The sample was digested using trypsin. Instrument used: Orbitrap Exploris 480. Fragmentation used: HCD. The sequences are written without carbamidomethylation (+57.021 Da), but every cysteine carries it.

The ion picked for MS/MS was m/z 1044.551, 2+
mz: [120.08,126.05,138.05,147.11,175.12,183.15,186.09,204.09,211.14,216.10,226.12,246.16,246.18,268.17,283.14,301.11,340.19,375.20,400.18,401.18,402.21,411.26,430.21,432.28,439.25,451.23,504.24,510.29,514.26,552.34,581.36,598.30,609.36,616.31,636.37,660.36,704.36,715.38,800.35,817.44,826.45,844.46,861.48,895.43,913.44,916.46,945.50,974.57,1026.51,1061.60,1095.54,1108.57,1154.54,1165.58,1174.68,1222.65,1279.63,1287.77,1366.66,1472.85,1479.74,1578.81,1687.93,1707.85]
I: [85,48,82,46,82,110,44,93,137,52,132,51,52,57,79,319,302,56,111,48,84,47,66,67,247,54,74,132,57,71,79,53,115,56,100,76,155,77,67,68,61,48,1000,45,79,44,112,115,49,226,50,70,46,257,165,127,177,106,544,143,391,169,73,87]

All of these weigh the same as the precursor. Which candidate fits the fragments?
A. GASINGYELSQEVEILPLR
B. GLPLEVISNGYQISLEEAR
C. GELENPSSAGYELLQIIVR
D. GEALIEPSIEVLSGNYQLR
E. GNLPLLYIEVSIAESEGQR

Option B. Ion types: b and y; matched: 2 for A, 17 for B, 1 for C, 1 for D and 1 for E.

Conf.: 99%
Annotation:
175.12: y1+
246.16: y2+
268.17: b3+
340.19: internal PLE
375.20: y3+
439.25: internal PLEV
504.24: y4+
510.29: b5+
552.34: internal PLEVI
581.36: a6+
609.36: b6+
704.36: y6+
817.44: y7+
945.50: y8+
1108.57: y9+
1165.58: y10+
1279.63: y11+
1366.66: y12+
1479.74: y13+
1578.81: y14+
1707.85: y15+